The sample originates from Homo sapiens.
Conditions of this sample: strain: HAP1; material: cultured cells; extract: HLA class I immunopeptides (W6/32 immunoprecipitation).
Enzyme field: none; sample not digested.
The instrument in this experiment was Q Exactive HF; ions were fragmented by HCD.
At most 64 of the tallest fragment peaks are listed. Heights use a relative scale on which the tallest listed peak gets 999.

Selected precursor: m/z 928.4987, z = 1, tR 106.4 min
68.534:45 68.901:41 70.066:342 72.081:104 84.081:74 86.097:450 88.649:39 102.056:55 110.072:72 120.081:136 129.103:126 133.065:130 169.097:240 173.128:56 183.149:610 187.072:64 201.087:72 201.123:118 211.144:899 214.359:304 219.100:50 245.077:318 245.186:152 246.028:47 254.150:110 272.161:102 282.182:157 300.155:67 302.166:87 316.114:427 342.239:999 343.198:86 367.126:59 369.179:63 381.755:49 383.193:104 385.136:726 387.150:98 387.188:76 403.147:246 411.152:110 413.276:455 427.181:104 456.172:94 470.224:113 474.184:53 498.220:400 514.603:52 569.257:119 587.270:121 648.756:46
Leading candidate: DEASIAPIL (almost certain, 99%)
Modifications: none
Formula: C41H69N9O15
Precursor error: +0.1 ppm
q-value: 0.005
Protein match: FAD synthase (FLAD1, Q8NFF5)
Taxon: Homo sapiens
Observed mass: 927.491 Da
Peak annotations: imm. P 70.066; imm. L/I 86.097; imm. E 102.056; internal-AP 169.097; internal-SI-CO 173.128; internal-PI-CO 183.149; internal-EA 201.087; internal-SI 201.123; internal-PI 211.144; b2 245.077; y2 245.186; internal-ASI-H2O 254.150; internal-ASI 272.161; internal-IAP 282.182; b3 316.114; y3 342.239; internal-ASIA 343.198; b4-H2O 385.136; b4 403.147; y4 413.276; b5-H2O 498.220; b6-H2O 569.257; b6 587.270